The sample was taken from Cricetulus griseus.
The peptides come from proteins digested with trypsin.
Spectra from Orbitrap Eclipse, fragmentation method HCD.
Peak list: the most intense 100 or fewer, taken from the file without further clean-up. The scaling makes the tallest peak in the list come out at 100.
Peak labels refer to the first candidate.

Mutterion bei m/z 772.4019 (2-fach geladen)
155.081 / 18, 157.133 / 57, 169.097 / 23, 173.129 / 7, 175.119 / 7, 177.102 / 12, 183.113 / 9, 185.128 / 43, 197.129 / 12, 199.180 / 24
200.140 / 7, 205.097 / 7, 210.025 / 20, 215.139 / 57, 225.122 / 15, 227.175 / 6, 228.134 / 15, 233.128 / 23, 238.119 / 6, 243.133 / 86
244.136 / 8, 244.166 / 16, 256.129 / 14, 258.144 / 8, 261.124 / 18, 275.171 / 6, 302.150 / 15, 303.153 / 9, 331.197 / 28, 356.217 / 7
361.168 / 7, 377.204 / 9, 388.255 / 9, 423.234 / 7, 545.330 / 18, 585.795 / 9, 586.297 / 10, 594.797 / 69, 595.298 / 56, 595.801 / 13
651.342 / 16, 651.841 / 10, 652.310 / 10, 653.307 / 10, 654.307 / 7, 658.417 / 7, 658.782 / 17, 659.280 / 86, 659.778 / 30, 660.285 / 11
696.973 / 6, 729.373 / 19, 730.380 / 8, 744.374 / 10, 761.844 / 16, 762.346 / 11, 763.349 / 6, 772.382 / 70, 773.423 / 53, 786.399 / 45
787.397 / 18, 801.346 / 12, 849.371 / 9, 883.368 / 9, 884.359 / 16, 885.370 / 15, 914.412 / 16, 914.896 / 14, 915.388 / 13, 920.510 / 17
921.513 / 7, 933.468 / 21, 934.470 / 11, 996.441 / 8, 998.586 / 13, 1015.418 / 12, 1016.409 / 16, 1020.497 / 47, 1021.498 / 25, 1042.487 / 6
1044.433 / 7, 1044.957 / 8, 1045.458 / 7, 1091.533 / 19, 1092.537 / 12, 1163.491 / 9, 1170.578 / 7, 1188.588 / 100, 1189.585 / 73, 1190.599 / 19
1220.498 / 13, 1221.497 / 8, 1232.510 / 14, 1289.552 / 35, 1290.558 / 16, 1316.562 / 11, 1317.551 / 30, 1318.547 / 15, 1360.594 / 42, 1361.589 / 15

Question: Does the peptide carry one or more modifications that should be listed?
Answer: No, there is none to report.

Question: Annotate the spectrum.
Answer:
m/z 215.139: a(2)
m/z 225.122: b(2)-H2O
m/z 238.119: int PAS-H2O
m/z 243.133: b(2)
m/z 244.136: b(2) isotope
m/z 256.129: int PAS
m/z 258.144: y(2)-NH3
m/z 275.171: y(2)
m/z 302.150: int FGP
m/z 356.217: b(3)
m/z 388.255: y(3)
m/z 585.795: y(11)-H2O 2+
m/z 586.297: y(11)-H2O 2+ isotope
m/z 594.797: y(11) 2+
m/z 595.298: y(11) 2+ isotope
m/z 595.801: y(11) 2+ 2nd isotope
m/z 651.342: y(12) 2+
m/z 651.841: y(12) 2+ isotope
m/z 729.373: y(6)
m/z 730.380: y(6) isotope
m/z 786.399: y(7)
m/z 787.397: y(7) isotope
m/z 933.468: y(8)
m/z 934.470: y(8) isotope
m/z 1020.497: y(9)
m/z 1021.498: y(9) isotope
m/z 1091.533: y(10)
m/z 1092.537: y(10) isotope
m/z 1170.578: y(11)-H2O
m/z 1188.588: y(11)
m/z 1189.585: y(11) isotope

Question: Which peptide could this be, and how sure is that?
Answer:
* ELLPASFGPEDLQK | firm, 99%

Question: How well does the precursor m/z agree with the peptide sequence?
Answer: Theory gives m/z 772.4038; the error is then -2.4 ppm.

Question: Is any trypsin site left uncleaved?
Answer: There are none.

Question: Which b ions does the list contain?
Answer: b2 and b3.

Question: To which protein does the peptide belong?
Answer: Cytidine deaminase (Cda, A0A9J7FAZ8), residues 131 to 144; it is shared, with other genes numbering 1.